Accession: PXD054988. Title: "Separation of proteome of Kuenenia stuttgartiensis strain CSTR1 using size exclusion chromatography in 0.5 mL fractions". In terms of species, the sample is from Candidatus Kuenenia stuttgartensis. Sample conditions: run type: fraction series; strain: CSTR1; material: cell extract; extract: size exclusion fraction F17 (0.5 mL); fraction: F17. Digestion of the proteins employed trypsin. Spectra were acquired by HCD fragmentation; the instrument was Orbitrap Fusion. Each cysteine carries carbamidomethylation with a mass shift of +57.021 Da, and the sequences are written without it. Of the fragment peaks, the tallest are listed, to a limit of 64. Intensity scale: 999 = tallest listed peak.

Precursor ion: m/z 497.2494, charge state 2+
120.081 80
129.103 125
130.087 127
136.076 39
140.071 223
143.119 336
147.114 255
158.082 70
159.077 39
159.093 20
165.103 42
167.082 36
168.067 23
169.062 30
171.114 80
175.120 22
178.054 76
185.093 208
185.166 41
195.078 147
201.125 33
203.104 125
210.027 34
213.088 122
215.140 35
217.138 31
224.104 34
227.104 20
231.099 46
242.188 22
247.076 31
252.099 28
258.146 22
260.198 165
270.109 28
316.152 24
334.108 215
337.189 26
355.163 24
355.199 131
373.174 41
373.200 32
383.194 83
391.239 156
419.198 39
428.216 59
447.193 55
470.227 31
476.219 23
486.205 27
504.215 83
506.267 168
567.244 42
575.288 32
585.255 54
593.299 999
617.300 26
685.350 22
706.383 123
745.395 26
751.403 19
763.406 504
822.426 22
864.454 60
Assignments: 147.114 y1 +K, 260.198 y2 +I, 391.239 y3 +M, 506.267 y4 +D, 593.299 y5 +S, 706.383 y6 +L, 763.406 y7 +G, 864.454 y8 +T, 231.099 b2 +ET, 129.103 y1-H2O, 130.087 y1-NH3, 242.188 y2-H2O, 575.288 y5-H2O, 745.395 y7-H2O, 373.200 y7-H2O++, 213.088 b2-H2O, 270.109 b3-H2O, 383.194 b4-H2O, 470.227 b5-H2O, 585.255 b6-H2O, 203.104 a2, 143.119 internal GL-CO, 159.077 internal TG, 171.114 internal GL, 201.125 internal LS, 247.076 internal DM, 258.146 internal GLS, 316.152 internal LSD, 334.108 internal SDM, 373.174 internal GLSD, 447.193 internal LSDM
Leading candidate: ETGLSDMIK
P(correct): 99%
Precursor mass error: -0.6 ppm | Explained intensity: 70% | Cleavages seen: 8 of 8 | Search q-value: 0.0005 | Protein: Thiazole synthase (thiG, A0A6G7GXW0) | Position in protein: 108-116 | Precursor neutral mass: 992.484 Da